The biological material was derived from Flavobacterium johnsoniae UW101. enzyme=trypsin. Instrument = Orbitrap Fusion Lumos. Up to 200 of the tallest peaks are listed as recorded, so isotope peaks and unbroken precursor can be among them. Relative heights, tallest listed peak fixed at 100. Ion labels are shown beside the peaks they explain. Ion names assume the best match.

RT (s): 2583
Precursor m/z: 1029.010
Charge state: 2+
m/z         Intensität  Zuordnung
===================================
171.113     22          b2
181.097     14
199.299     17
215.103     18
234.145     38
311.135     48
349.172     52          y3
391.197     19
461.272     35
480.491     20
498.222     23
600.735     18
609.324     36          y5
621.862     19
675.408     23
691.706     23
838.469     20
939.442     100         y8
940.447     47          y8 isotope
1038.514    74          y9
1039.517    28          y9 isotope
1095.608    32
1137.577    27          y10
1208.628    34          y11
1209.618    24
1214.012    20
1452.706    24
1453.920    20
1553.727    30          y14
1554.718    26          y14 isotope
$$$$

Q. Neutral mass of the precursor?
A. 2056.005 Da, obtained as 2 × (m/z − 1.00728).

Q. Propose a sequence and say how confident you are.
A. GILGYTEDAVVSQDFISDK
Confidence: 98%
Runners-up: -

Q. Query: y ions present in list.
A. y3, y5, y8, y9, y10, y11 and y14.

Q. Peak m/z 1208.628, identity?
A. The peak at m/z 1208.628 comes from y11, that is, the last 11 residues (AVVSQDFISDK), charge 1+.